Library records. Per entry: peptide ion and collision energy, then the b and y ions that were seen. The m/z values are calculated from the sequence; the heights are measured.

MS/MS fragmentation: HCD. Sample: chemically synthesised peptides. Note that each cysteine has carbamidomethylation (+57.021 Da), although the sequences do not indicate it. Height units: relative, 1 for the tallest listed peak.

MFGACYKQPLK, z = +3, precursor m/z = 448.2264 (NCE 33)
147.113 0.75 y1
260.197 0.20 y2
279.116 0.08 b2
307.205 0.01 y5 2+
336.138 0.03 b3
357.250 0.96 y3
388.737 0.02 y6 2+
407.175 0.02 b4
468.752 0.54 y7 2+
485.308 0.15 y4
504.271 0.31 y8 2+
532.781 1.00 y9 2+
606.316 0.66 y10 2+
613.403 0.30 y5
776.466 0.47 y6
858.364 0.01 b7
936.497 0.31 y7
986.422 0.03 b8
1007.534 0.08 y8
1064.556 0.12 y9

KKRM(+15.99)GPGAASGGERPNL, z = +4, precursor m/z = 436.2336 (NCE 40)
129.102 0.41 b2 2+
132.102 0.33 y1
246.145 0.07 y2
309.181 0.03 b5 2+
343.198 0.12 y3
386.218 0.22 b7 2+
421.737 1.00 b8 2+
457.255 0.53 b9 2+
467.246 0.09 b14 3+
499.299 0.29 y4
500.771 0.13 b10 2+
529.282 0.11 b11 2+
537.611 0.09 b16 3+
538.611 0.05 y16 3+
617.355 0.06 b5
622.314 0.10 b13 2+
628.341 0.23 y5
685.363 0.33 y6
742.384 0.45 y7
743.365 0.16 y15 2+
829.416 0.12 y8

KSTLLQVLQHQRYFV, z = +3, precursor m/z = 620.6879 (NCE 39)
118.086 0.21 y1
216.134 0.15 b2
265.155 0.14 y2
425.222 0.16 y6 2+
430.266 0.12 b4
543.350 0.22 b5
545.793 0.07 y8 2+
584.319 0.40 y4
659.357 0.06 y10 2+
671.409 0.22 b6
712.378 0.62 y5
715.899 0.09 y11 2+
770.477 0.23 b7
798.454 0.07 b13 2+
849.437 1.00 y6
977.495 0.75 y7
1090.579 0.71 y8
1189.648 0.41 y9
1317.706 0.30 y10

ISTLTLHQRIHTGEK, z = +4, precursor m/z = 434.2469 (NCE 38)
147.113 0.73 y1
201.123 0.16 b2
276.155 0.12 y2
286.145 0.05 y5 2+
333.177 0.29 y3
434.225 1.00 y4
484.767 0.08 y8 2+
553.297 0.47 y9 2+
571.283 0.12 y5
609.839 0.24 y10 2+
660.363 0.31 y11 2+
684.367 0.06 y6
716.905 0.10 y12 2+
840.469 0.11 y7
968.527 0.15 y8
1105.586 0.10 y9

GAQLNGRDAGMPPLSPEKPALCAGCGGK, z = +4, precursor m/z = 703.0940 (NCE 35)
129.066 0.14 b2
147.113 0.16 y1
204.134 0.15 y2
257.124 0.16 b3
261.156 0.14 y3
421.186 0.05 y4
442.223 0.16 b9 2+
470.733 0.07 b10 2+
478.208 0.20 y5
495.728 0.27 y10 2+
547.941 0.15 y16 3+
549.245 0.25 y6
559.776 0.13 y11 2+
580.292 0.93 y17 3+
584.780 0.07 b12 2+
672.824 0.36 y13 2+
709.276 0.33 y7
716.340 0.48 y14 2+
733.364 0.27 b15 2+
772.882 0.12 y15 2+
812.401 0.16 b8
821.408 0.61 y16 2+
851.751 0.06 y25 3+
869.934 0.60 y17 2+
883.438 0.07 b9
893.397 0.16 y9
940.460 0.41 b10
990.450 0.81 y10
1071.500 1.00 b11
1118.545 0.09 y11
1344.640 0.11 y13

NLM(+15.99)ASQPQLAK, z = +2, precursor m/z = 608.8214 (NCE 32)
147.113 0.12 y1
218.150 0.20 y2
228.134 0.29 b2
278.676 0.01 y5 2+
331.234 0.16 y3
375.170 0.29 b3
386.222 0.01 y7 2+
446.207 0.06 b4
459.293 0.03 y4
495.258 0.08 y9 2+
533.239 0.02 b5
551.800 0.03 y10 2+
556.345 1.00 y5
661.297 0.02 b6
684.404 0.08 y6
771.436 0.44 y7
842.473 0.70 y8
989.508 0.37 y9
999.493 0.01 b9

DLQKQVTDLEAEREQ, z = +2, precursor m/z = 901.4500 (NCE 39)
147.076 0.06 y1
229.118 0.72 b2
276.119 0.01 y2
357.177 0.22 b3
432.220 0.40 y3
485.272 0.06 b4
561.263 0.10 y4
613.330 0.23 b5
632.300 0.55 y5
712.399 0.04 b6
723.365 0.03 y12 2+
761.342 0.22 y6
787.394 0.01 y13 2+
874.427 1.00 y7
989.453 0.27 y8
1090.501 0.74 y9
1189.570 0.78 y10
1317.628 0.56 y11
1445.723 0.27 y12
1573.782 0.03 y13